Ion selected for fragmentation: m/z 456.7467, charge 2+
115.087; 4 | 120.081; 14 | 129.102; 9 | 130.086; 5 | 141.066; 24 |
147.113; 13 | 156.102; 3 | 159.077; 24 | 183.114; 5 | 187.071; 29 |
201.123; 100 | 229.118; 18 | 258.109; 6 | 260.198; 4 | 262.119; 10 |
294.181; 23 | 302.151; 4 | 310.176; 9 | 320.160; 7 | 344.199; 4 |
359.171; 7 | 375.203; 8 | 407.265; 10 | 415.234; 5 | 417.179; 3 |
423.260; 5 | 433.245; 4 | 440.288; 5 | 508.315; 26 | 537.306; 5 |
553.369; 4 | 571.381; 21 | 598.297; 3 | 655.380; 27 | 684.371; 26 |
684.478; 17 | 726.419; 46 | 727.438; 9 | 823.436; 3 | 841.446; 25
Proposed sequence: ADAFTLFK 0.99
Modified residues: none
Elemental formula: C44H65N9O12
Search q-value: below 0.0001
Protein match: NAD-dependent epimerase/dehydratase (Celly_0958, F0RDP1)
Measured neutral mass: 911.479 Da
Residues the ladder does not order: none
Annotation:
  147.113 y1
  294.181 y2
  407.265 y3
  508.315 y4
  655.380 y5
  726.419 y6
  841.446 y7
  187.071 b2
  258.109 b3
  129.102 y1-H2O
  130.086 y1-NH3
  823.436 y7-H2O
  159.077 a2
  302.151 int. AFT-H2O
  320.160 int. AFT
  433.245 int. AFTL
  120.081 imm. F

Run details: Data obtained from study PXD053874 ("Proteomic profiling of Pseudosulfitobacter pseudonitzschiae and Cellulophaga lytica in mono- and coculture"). Organisms in this study: Cellulophaga lytica and Pseudosulfitobacter pseudonitzschiae. Recorded for this sample: material: cells from agar colonies; medium: RMAR agar (1.2% agar). The protease used was trypsin. Acquisition details: instrument Orbitrap Exploris 480, fragmentation HCD.